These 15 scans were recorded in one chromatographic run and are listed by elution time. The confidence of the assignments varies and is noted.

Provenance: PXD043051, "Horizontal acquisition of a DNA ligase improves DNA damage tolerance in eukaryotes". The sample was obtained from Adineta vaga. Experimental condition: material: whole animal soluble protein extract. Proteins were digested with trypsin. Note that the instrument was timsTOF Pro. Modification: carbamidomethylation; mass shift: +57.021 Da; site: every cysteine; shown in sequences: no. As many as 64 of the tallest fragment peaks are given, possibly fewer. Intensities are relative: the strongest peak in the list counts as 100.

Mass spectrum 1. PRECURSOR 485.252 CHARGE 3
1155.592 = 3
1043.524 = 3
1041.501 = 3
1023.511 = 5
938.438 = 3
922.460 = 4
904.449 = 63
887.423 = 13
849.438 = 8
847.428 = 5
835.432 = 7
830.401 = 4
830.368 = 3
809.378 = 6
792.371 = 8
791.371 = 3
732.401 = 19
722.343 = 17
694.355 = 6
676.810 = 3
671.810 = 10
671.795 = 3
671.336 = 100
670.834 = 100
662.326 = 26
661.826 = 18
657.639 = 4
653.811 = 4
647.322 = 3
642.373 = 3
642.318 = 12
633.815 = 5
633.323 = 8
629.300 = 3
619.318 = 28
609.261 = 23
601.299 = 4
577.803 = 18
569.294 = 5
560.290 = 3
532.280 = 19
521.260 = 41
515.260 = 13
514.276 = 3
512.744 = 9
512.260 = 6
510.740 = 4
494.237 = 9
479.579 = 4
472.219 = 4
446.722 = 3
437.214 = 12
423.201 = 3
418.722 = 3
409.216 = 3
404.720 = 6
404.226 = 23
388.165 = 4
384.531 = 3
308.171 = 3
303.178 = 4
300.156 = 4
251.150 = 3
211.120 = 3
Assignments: no assignments
Match: no confident match

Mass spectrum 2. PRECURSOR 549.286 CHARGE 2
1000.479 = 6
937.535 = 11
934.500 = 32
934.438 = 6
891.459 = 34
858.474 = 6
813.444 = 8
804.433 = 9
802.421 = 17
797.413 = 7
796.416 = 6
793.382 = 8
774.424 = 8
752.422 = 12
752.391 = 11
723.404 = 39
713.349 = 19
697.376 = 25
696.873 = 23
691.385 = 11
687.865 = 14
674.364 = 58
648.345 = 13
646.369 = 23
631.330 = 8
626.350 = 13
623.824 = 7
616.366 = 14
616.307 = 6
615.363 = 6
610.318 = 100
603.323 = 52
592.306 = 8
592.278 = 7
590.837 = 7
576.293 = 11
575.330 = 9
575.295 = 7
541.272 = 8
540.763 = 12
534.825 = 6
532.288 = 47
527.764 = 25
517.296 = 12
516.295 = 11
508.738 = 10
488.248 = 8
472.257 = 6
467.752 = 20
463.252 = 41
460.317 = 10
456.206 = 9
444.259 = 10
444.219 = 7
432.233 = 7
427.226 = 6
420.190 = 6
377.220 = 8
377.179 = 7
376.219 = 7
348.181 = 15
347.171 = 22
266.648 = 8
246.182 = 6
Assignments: 376.219: y(4) | 463.252: y(5) +S | 610.318: y(6) +F | 723.404: y(7) +L | 432.233: y(9)^2 +S[-18.0106]A | 934.500: y(10) +A | 467.752: y(10)^2 | 488.248: b(5) | 793.382: b(8) +FSA | 592.306: y(6)-H2O | 540.763: precursor-NH3^2 | 377.179: int(FSAA)
Match: YAS[-18.0106]ALFSAASK (confidence 85%) / none of these (confidence 15%)
PTMs: dehydration on S3 | Share of listed intensity explained: 29% | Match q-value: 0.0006 | Residues whose order the peaks leave open: S3-A4, A9-K11

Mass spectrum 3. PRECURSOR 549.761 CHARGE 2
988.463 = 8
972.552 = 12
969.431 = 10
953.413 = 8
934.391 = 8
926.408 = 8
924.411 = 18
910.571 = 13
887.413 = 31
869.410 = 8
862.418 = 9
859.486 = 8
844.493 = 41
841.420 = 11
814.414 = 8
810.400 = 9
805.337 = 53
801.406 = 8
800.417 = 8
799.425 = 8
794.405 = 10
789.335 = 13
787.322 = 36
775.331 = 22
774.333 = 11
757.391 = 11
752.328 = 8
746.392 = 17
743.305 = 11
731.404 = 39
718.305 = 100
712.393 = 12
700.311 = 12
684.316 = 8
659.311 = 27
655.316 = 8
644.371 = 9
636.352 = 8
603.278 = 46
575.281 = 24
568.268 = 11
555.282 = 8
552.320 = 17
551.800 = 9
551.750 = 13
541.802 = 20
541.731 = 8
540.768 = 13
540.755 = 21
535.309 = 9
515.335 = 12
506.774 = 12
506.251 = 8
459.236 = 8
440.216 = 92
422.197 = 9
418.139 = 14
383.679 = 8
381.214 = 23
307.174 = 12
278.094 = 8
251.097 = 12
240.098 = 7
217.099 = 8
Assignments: 381.214: y(3) +SFK | 659.311: y(5) +YD | 774.333: y(6) +D | 887.413: y(7) +I | 440.216: b(4) | 603.278: b(5) +Y | 718.305: b(6) +D | 805.337: b(7) +S | 869.410: y(7)-H2O | 307.174: b(3)-H2O | 787.322: b(7)-H2O | 934.391: b(8)-H2O | 575.281: a(5) | 540.755: precursor-H2O^2
Match: QT[-18.0106]IDYDSFK (confidence 75%) / none of these (confidence 25%)

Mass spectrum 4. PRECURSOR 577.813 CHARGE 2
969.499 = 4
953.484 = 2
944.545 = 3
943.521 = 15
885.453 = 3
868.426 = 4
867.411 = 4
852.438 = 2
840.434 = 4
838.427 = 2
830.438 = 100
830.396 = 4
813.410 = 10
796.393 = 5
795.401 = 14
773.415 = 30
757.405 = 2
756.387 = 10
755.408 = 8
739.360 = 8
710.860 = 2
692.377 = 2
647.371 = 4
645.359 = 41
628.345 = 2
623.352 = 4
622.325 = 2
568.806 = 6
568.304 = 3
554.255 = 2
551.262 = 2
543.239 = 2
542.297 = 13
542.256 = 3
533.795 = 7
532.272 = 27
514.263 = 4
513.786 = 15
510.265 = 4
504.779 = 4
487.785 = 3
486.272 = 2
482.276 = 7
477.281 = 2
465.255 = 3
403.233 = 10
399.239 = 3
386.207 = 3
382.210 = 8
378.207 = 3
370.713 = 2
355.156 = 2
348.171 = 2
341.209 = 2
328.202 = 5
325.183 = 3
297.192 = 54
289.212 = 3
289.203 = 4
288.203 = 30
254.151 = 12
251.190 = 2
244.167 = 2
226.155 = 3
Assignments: 288.203: y(2) +LR | 403.233: y(3) +D | 532.272: y(4) +E | 645.359: y(5) +L | 773.415: y(6) +Q | 830.438: y(7) +G | 943.521: y(8) +L | 513.786: y(9)^2 +T[-18.0106] | 542.297: y(10)^2 +G | 325.183: b(4) | 382.210: b(5) +G | 510.265: b(6) +Q | 623.352: b(7) +L | 867.411: b(9) +ED | 386.207: y(3)-NH3 | 514.263: y(4)-H2O | 755.408: y(6)-H2O | 756.387: y(6)-NH3 | 378.207: y(6)-H2O^2 | 813.410: y(7)-NH3 | 504.779: y(9)-H2O^2 | 297.192: a(4) | 482.276: a(6) | 568.806: precursor-H2O^2 | 254.151: int(GT[-18.0106]L)
Match: AGT[-18.0106]LGQLEDLR (confidence 90%)
PTMs: dehydration on T3 | Share of listed intensity explained: 77% | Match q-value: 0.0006 | Residues whose order the peaks leave open: L10-R11

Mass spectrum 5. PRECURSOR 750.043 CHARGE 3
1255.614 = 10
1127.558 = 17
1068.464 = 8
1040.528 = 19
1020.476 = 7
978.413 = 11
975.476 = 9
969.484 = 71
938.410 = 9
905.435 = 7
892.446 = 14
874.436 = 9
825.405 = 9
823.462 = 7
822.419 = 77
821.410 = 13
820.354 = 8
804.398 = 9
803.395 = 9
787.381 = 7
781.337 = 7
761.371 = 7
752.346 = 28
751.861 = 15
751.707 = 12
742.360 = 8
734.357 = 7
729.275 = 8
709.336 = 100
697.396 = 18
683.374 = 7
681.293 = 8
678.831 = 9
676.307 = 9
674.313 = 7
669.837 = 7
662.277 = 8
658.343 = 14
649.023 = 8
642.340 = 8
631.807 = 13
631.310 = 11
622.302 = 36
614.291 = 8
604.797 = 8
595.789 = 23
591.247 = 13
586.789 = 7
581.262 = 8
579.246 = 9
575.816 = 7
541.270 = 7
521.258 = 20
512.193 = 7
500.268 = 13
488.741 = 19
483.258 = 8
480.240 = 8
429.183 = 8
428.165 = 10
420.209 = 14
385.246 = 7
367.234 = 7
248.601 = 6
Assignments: no assignments
Match: no reliable match

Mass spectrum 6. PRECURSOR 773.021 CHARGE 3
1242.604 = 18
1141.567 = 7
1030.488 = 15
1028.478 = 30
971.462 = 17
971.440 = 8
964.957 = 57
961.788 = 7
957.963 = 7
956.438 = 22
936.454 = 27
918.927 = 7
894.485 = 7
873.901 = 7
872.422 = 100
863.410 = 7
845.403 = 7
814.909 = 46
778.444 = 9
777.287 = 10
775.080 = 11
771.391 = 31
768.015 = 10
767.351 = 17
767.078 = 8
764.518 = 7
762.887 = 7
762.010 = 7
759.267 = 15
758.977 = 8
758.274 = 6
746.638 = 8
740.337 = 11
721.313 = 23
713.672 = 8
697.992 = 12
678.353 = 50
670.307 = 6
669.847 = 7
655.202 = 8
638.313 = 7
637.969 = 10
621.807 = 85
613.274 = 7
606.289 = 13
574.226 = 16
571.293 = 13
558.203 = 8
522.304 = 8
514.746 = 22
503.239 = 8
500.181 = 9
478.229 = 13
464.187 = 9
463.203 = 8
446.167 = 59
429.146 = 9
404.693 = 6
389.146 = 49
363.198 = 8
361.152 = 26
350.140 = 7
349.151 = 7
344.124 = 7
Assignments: 363.198: y(3) +STR | 478.229: y(4) +D | 606.289: y(5) +Q | 721.313: y(6) +D | 361.152: y(6)^2 | 971.462: y(8) +HL | 1028.478: y(9) +G | 514.746: y(9)^2 | 1141.567: y(10) +L | 571.293: y(10)^2 | 1242.604: y(11) +T | 621.807: y(11)^2 | 678.353: y(12)^2 +I | 771.391: y(13)^2 +W | 814.909: y(14)^2 +S | 872.422: y(15)^2 +D | 936.454: y(16)^2 +Q | 964.957: y(17)^2 +G | 389.146: b(3) +[-18.0106]-ENY | 446.167: b(4) +G | 574.226: b(5) +Q | 669.847: y(12)-NH3^2 | 762.887: y(13)-NH3^2 | 863.410: y(15)-H2O^2 | 956.438: y(17)-NH3^2 | 429.146: b(4)-NH3 | 758.274: b(7)-H2O | 759.267: b(7)-NH3 | 767.351: precursor-NH3^3 | 349.151: int(YGQ)
Match: [-18.0106]-ENYGQDSWITLGHLDQDSTR (confidence 75%) / none of these (confidence 25%)

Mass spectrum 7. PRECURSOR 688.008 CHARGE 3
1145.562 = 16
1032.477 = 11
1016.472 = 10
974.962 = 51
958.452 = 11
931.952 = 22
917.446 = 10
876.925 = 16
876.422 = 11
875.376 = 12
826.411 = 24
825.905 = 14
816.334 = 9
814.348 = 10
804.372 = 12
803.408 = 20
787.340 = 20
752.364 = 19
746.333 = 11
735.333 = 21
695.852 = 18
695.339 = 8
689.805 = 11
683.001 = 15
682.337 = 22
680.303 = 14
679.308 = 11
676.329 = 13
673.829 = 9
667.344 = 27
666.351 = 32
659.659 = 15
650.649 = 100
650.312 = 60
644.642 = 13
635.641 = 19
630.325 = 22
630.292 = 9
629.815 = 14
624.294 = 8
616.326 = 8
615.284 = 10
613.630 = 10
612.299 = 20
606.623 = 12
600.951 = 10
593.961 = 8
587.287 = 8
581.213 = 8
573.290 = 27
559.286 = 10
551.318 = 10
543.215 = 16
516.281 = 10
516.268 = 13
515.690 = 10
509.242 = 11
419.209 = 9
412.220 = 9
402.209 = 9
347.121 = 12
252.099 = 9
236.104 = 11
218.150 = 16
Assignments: 218.150: y(2) +AK | 551.318: y(5) +GYI | 666.351: y(6) +D | 803.408: y(7) +H | 402.209: y(7)^2 | 573.290: y(10)^2 +DLN | 629.815: y(11)^2 +I | 695.339: y(12)^2 +M | 752.364: y(13)^2 +N | 825.905: y(14)^2 +F | 876.422: y(15)^2 +T | 612.299: y(16)^3 +T[-18.0106] | 974.962: y(17)^2 +N | 650.312: y(17)^3 | 412.220: b(4) | 559.286: b(5) +F | 804.372: b(7) +NM | 917.446: b(8) +I | 1032.477: b(9) +D | 1145.562: b(10) +L | 958.452: b(17)^2 | 787.340: b(7)-NH3 | 682.337: precursor-NH3^3 | 650.649: y(17)^3+i | 826.411: y(14)^2+i | 876.925: y(15)^2+i
Match: INT[-18.0106]TFNMIDLNHDGYIAK (confidence 40%) / INT[-18.0106]TFNMLDLNHDGYIAK (confidence 40%) / none of these (confidence 20%)
The sequence fits with Ile and with Leu.

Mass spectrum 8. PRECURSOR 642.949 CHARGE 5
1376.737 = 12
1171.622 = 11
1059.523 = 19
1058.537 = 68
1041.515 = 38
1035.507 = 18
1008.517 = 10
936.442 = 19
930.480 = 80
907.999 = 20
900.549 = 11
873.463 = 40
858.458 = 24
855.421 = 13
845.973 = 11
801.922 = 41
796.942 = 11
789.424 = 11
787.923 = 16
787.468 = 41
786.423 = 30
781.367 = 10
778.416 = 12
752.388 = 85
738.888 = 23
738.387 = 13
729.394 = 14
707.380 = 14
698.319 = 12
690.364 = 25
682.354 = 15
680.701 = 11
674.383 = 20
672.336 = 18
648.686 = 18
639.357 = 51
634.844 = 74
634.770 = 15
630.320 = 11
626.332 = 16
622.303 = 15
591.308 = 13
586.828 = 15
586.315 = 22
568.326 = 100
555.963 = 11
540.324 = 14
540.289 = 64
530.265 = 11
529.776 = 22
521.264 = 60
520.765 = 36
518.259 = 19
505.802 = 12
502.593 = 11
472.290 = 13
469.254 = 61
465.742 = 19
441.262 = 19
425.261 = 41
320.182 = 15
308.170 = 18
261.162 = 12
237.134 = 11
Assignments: no assignments
Match: none found

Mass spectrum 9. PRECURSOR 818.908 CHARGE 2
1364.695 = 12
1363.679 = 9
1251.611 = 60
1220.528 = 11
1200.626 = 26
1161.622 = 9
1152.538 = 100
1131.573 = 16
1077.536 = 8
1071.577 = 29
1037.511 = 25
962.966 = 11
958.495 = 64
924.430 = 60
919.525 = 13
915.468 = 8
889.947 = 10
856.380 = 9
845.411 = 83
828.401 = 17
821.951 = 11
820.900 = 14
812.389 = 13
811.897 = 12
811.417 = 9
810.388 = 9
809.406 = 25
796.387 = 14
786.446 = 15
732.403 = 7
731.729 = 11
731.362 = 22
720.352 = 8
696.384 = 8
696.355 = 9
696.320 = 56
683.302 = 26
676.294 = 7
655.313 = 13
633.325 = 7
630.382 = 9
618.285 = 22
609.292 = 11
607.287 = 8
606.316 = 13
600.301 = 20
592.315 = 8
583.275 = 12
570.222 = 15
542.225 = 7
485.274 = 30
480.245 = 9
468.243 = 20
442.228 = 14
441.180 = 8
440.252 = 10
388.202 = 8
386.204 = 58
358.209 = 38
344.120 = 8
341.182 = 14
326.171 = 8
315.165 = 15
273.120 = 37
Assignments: 480.245: y(4) | 609.292: y(5) +E | 696.320: y(6) +S | 809.406: y(7) +I | 924.430: y(8) +D | 1037.511: y(9) +I | 1152.538: y(10) +D | 1251.611: y(11) +V | 1364.695: y(12) +I | 273.120: b(3) +SAN | 386.204: b(4) +I | 485.274: b(5) +V | 600.301: b(6) +D | 828.401: b(8) +ID | 731.362: y(13)-NH3^2 | 468.243: b(5)-NH3 | 583.275: b(6)-NH3 | 696.355: b(7)-NH3 | 358.209: a(4) | 810.388: precursor-NH3^2 | 442.228: int(NIVD)
Match: SANIVDIDISEEGFK (confidence 99%)
PTMs: none | Share of listed intensity explained: 50% | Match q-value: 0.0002 | Residues whose order the peaks leave open: S1-N3, E12-K15

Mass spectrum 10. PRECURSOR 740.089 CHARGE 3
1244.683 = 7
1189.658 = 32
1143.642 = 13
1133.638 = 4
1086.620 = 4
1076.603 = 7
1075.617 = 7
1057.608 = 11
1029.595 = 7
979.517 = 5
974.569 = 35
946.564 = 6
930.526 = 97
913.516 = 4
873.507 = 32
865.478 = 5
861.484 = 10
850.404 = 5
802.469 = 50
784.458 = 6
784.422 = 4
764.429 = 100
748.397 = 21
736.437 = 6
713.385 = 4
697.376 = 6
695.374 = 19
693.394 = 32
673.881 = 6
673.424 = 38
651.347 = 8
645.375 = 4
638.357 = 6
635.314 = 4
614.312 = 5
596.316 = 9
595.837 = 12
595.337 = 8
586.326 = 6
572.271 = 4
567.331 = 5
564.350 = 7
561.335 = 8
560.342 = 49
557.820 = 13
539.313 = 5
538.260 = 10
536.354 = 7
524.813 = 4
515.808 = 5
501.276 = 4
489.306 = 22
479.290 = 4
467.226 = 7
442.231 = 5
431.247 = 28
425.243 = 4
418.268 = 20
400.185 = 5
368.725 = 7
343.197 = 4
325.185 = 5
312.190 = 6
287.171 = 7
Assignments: no assignments
Match: unknown

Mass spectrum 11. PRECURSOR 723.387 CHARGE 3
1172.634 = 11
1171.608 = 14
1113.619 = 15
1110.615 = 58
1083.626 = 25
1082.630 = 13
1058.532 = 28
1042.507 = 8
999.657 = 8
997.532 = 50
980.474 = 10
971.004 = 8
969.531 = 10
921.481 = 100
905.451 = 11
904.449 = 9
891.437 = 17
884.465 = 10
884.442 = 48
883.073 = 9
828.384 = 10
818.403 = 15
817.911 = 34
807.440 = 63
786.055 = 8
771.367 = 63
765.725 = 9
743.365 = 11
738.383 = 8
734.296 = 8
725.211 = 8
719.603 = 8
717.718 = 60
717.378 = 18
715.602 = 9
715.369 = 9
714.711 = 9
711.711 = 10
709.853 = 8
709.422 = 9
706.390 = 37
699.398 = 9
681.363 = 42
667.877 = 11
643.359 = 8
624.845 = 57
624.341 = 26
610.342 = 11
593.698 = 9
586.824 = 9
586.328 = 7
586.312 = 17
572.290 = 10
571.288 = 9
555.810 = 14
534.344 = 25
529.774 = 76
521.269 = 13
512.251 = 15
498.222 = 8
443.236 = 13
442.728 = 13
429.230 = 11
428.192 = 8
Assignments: no assignments
Match: unassigned

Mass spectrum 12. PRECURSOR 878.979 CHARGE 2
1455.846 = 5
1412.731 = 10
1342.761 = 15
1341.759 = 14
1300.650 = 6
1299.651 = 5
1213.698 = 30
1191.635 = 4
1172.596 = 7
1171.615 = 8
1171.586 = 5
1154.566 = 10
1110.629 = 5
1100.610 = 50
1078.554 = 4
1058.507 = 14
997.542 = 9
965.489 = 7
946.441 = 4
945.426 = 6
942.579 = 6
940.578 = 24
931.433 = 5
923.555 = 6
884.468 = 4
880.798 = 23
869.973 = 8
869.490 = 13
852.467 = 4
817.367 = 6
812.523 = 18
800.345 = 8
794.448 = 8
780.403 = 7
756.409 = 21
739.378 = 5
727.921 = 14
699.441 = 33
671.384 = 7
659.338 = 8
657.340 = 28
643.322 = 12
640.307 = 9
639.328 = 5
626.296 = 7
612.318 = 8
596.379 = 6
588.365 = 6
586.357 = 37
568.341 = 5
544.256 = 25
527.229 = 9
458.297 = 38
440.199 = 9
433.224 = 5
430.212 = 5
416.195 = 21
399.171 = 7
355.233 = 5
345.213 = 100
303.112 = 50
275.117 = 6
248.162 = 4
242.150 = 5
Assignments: 248.162: y(2) +TK | 345.213: y(3) +P | 458.297: y(4) +I | 586.357: y(5) +Q | 699.441: y(6) +L | 812.523: y(7) +L | 1342.761: y(11) | 1455.846: y(12) +L | 945.426: b(8) | 1058.507: b(9) +L | 1171.586: b(10) +L | 1299.651: b(11) +Q | 1412.731: b(12) +I | 568.341: y(5)-H2O | 923.555: y(8)-H2O | 639.328: b(6)-NH3 | 1154.566: b(10)-NH3 | 869.973: precursor-H2O^2 | 355.233: int(LLQ) | 1172.596: b(10)+i | 1300.650: b(11)+i
Match: N[-17.0265]GM[+15.9949]LKICELLQIPTK (confidence 60%) / N[-17.0265]GM[+15.9949]LKLCELLQIPTK (confidence 10%) / none of these (confidence 30%)
The sequence fits with Ile and with Leu.

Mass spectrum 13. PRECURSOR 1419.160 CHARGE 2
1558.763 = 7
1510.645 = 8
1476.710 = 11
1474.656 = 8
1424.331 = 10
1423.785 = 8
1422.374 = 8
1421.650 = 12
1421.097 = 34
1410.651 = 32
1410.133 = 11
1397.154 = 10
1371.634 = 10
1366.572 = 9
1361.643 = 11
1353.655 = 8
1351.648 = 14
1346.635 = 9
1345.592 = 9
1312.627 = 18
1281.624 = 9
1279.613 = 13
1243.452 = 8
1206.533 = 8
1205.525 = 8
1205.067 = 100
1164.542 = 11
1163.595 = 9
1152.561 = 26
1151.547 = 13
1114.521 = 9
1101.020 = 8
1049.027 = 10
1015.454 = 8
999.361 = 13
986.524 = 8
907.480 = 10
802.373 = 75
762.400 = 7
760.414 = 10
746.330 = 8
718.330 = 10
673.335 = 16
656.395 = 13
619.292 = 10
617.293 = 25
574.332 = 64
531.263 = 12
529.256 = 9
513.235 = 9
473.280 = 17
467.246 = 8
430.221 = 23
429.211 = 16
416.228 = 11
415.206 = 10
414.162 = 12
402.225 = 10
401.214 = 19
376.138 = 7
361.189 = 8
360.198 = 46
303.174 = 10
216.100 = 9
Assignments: 303.174: y(2) +QR | 360.198: y(3) +G | 473.280: y(4) +I | 1164.542: y(9) | 216.100: b(2) +SQ | 429.211: b(4) +NV | 673.335: b(6) +PF | 802.373: b(7) +E | 1346.635: y(11)-NH3 | 401.214: a(4) | 1410.133: precursor-NH3^2
Match: SQNVPFEPDQTVMAQDEFWNIGQR via the M+1 peak (confidence 65%) / none of these (confidence 35%)

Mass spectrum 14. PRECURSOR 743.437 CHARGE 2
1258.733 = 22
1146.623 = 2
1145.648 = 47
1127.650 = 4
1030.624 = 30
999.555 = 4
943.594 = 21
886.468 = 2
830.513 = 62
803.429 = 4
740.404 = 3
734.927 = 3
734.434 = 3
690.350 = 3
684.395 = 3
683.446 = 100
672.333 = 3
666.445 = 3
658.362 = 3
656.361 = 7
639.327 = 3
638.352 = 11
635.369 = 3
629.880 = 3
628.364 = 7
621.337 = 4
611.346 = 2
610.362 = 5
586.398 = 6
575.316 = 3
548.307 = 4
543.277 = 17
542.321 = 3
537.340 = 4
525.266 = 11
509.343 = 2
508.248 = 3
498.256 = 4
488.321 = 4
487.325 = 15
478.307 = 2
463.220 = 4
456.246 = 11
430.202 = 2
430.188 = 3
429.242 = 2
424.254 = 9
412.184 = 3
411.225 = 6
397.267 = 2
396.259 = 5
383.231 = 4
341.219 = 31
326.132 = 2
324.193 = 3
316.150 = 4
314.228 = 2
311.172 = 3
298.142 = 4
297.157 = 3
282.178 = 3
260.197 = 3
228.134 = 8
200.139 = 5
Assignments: 260.197: y(2) +LK | 487.325: y(5) +GGI | 586.398: y(6) +V | 683.446: y(7) +P | 830.513: y(8) +F | 943.594: y(9) +L | 1030.624: y(10) +S | 1145.648: y(11) +D | 1258.733: y(12) +L | 629.880: y(12)^2 | 228.134: b(2) +NL | 341.219: b(3) +L | 456.246: b(4) +D | 543.277: b(5) +S | 656.361: b(6) +L | 803.429: b(7) +F | 999.555: b(9) +PV | 1127.650: y(11)-H2O | 324.193: b(3)-NH3 | 525.266: b(5)-H2O | 638.352: b(6)-H2O | 639.327: b(6)-NH3 | 200.139: a(2) | 628.364: a(6) | 734.434: precursor-H2O^2 | 734.927: precursor-NH3^2 | 298.142: int(LDS-H2O) | 311.172: int(PVGG) | 316.150: int(LDS) | 424.254: int(PVGGI) | 463.220: int(DSLF) | 537.340: int(PVGGIL)
Match: NLLDSLFPVGGILK (confidence 75%) / none of these (confidence 25%)

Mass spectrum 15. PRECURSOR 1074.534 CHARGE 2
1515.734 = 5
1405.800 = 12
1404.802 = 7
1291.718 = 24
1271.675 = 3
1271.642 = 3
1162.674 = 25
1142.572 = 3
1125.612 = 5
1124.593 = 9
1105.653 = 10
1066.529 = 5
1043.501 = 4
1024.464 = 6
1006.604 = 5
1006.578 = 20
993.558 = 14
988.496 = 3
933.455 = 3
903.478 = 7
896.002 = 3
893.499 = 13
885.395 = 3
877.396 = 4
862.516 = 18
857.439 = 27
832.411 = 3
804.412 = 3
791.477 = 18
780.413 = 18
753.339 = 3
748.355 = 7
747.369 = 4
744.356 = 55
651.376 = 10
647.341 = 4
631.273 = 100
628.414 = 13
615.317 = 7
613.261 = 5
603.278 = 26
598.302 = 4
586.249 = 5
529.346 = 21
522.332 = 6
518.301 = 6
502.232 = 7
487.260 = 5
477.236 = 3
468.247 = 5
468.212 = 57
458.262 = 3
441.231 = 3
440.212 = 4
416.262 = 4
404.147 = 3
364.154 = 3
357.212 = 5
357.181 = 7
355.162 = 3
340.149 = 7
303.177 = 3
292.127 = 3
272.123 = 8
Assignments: 303.177: y(2) +QR | 416.262: y(3) +L | 529.346: y(4) +L | 628.414: y(5) +V | 791.477: y(6) +Y | 862.516: y(7) +A | 993.558: y(8) +M | 1124.593: y(9) +M | 1271.675: y(10) +F | 1515.734: y(12) +DE | 988.496: y(16)^2 | 272.123: b(3) +N[+0.9840]GV | 748.355: b(7) | 877.396: b(8) +E | 1024.464: b(9) +F | 468.247: b(5)-H2O | 615.317: b(6)-H2O | 364.154: int(TFD) | 477.236: int(LTFD)
Match: N[+0.9840]GVLTFDEFMMAYVLLQR (confidence 99%)
PTMs: deamidation on N1 | Share of listed intensity explained: 22% | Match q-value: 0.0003 | Residues whose order the peaks leave open: N1-G2, L4-F6, Q17-R18